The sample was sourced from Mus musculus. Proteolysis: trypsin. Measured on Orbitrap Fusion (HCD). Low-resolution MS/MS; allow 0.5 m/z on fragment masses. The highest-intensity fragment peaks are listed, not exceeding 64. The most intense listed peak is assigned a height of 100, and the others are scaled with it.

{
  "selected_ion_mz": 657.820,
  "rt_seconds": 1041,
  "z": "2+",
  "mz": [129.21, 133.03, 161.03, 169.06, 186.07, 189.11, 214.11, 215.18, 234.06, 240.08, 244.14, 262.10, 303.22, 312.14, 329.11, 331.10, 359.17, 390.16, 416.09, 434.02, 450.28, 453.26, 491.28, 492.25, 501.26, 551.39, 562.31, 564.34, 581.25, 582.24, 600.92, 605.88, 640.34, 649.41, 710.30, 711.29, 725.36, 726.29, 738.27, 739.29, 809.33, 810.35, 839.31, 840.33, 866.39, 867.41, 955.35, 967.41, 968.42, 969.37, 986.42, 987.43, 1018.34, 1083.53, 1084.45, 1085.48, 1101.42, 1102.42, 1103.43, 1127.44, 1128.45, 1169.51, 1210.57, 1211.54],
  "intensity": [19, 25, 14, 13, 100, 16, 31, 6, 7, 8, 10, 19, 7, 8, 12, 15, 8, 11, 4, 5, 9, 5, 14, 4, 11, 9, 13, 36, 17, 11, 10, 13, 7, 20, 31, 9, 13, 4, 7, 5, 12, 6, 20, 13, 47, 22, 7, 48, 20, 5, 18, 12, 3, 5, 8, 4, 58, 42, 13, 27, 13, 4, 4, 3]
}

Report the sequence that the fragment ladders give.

Precursor (2+) at m/z 657.820: neutral mass 1313.625 Da.

The y-ion series, read from the C-terminus, with a start of 19.018 (water plus a proton):
y2 262.10: +243.08 = possibly D + K/Q, or E + N, or G + W, or R + S (order not shown)
y3 390.16: +128.06 = K/Q
y4 491.28: +101.12 = T
y5 562.31: +71.03 = A
y6 725.36: +163.05 = Y
y7 839.31: +113.95 = N
y8 986.42: +147.11 = F
y9 1101.42: +115.00 = D
Taking the last y ion from MH+ leaves 213.21 = possibly G + R, or N + V (order not shown)

b ladder from the N-terminus, baseline proton = 1.007:
b2 214.11: +213.10 = possibly G + R, or N + V (order not shown)
b3 329.11: +115.00 = D

That gives [213.10 Da]DFNYAT(K/Q)[243.08 Da]; these steps do not settle the rest.

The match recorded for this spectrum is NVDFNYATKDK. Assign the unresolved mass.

NV weighs 213.111, for the gap of 213.10.
DK weighs 243.122, for the gap of 243.08.
Whole peptide: calculated 1313.625 Da, measured 1313.625.

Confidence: 0.99
Identified fragments:
186.07 a2
1101.42 y9
1102.42 y9 13C
214.11 b2
839.31 y7
262.10 y2
986.42 y8
491.28 y4
840.33 y7 13C
562.31 y5
725.36 y6
329.11 b3
987.43 y8 13C
390.16 y3
244.14 y2-H2O
600.92 y10^2
551.39 y9^2
312.14 b3-NH3
1084.45 y9-NH3
1083.53 y9-H2O
492.25 y4 13C
726.29 y6 13C
1085.48 y9-NH3 13C